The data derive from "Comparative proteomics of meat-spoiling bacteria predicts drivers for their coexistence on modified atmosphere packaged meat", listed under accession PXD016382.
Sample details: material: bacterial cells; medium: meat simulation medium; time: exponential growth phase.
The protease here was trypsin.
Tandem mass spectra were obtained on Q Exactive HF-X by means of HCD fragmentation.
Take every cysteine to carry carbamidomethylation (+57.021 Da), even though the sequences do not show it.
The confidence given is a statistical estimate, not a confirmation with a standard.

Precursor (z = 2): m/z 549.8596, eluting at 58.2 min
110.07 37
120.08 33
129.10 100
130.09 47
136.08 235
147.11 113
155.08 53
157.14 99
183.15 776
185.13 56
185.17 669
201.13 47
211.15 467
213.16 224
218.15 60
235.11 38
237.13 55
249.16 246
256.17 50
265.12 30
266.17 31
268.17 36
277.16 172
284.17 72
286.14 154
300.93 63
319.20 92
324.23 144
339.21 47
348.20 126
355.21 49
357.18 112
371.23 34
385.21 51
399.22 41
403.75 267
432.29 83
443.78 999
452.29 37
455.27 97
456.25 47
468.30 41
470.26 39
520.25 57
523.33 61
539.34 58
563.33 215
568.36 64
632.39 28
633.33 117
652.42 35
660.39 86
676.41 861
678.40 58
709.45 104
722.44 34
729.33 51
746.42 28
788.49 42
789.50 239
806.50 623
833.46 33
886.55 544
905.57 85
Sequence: IVPIIMLTAK
Certainty: high
PTMs: none; Elemental formula: C52H95N11O12S; Monoisotopic mass: 1097.6882 Da; Error: +14.9 ppm; Matched intensity: 60%; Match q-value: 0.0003; Species: Carnobacterium divergens; Measured neutral mass: 1097.705 Da
Assigned peaks:
110.07 37 unknown
120.08 33 unknown
129.10 100 y1-H2O
130.09 47 y1-NH3
136.08 235 unknown
147.11 113 y1
155.08 53 unknown
157.14 99 unknown
183.15 776 int. PI-CO
185.13 56 unknown
185.17 669 a2
201.13 47 y2-NH3
211.15 467 int. PI
213.16 224 b2
218.15 60 y2
235.11 38 unknown
237.13 55 unknown
249.16 246 unknown
256.17 50 unknown
265.12 30 unknown
266.17 31 unknown
268.17 36 unknown
277.16 172 unknown
284.17 72 unknown
286.14 154 unknown
300.93 63 unknown
319.20 92 y3
324.23 144 int. PII
339.21 47 unknown
348.20 126 unknown
355.21 49 unknown
357.18 112 unknown
371.23 34 unknown
385.21 51 unknown
399.22 41 unknown
403.75 267 unknown
432.29 83 y4
443.78 999 y8++
452.29 37 unknown
455.27 97 int. PIIM
456.25 47 unknown
468.30 41 unknown
470.26 39 unknown
520.25 57 unknown
523.33 61 unknown
539.34 58 unknown
563.33 215 y5
568.36 64 int. PIIML
632.39 28 unknown
633.33 117 unknown
652.42 35 unknown
660.39 86 unknown
676.41 861 y6
678.40 58 unknown
709.45 104 unknown
722.44 34 unknown
729.33 51 unknown
746.42 28 unknown
788.49 42 unknown
789.50 239 y7
806.50 623 unknown
833.46 33 unknown
886.55 544 y8
905.57 85 unknown